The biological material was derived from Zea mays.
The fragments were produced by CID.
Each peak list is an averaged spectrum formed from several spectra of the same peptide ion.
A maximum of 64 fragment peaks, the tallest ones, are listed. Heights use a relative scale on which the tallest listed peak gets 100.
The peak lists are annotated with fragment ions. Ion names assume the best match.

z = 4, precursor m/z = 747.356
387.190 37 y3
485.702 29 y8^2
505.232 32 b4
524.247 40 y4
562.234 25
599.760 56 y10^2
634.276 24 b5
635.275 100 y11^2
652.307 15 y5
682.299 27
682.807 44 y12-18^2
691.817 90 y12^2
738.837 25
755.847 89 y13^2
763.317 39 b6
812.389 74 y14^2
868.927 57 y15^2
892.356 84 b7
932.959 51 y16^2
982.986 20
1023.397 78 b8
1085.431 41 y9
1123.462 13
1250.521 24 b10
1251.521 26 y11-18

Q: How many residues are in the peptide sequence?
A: Residues: 25.

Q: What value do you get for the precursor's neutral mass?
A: 2985.395 Da, i.e. (m/z − 1.00728) × 4.

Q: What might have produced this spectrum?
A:
* YQNVEEEMVQLLQLAIDC[+57.0215]SAQHPDR | very strong, 99%

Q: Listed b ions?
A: b4, b5, b6, b7, b8 and b10.